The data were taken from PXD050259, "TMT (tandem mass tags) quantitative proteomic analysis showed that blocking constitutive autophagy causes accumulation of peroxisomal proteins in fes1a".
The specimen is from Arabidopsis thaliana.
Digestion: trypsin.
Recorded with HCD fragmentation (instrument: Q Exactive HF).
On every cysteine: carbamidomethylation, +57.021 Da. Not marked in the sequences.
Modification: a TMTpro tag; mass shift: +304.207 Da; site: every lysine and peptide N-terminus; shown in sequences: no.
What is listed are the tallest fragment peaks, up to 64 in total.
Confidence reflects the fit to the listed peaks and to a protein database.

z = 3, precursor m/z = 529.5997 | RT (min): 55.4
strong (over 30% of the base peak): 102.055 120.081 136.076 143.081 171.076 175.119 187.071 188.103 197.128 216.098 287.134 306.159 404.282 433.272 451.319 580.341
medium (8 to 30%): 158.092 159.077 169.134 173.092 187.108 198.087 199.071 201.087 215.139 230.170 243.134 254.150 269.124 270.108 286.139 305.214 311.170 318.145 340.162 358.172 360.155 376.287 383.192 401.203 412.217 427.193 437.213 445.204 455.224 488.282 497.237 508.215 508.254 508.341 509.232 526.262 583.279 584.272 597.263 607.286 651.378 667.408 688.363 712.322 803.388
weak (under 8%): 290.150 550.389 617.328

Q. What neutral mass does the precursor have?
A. Subtract 1.00728 from the m/z and multiply the result by 3: 1585.777 Da.

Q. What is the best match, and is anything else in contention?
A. QFAAEEVSDMR
Chance of being right: 99%
Runners-up: -

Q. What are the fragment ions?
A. 102.055 = E immonium, 120.081 = F immonium, 158.092 = y1-NH3, 175.119 = y1, 290.150 = internal FAA, 305.214 = whole tag, 306.159 = y2, 360.155 = y6-NH3²⁺, 433.272 = b1, 508.215 = y4, 580.341 = b2, 607.286 = y5, 651.378 = b3

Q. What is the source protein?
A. Phospholipase D beta 1 (PLDBETA1, P93733), residues 1028 to 1038 (shared; other genes: 3).

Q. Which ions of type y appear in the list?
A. y1, y2, y4 and y5.

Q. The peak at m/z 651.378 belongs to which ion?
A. At m/z 651.378 the ion is b3, which denotes the first 3 residues (QFA), charge 1+.

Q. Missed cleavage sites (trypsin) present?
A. None present.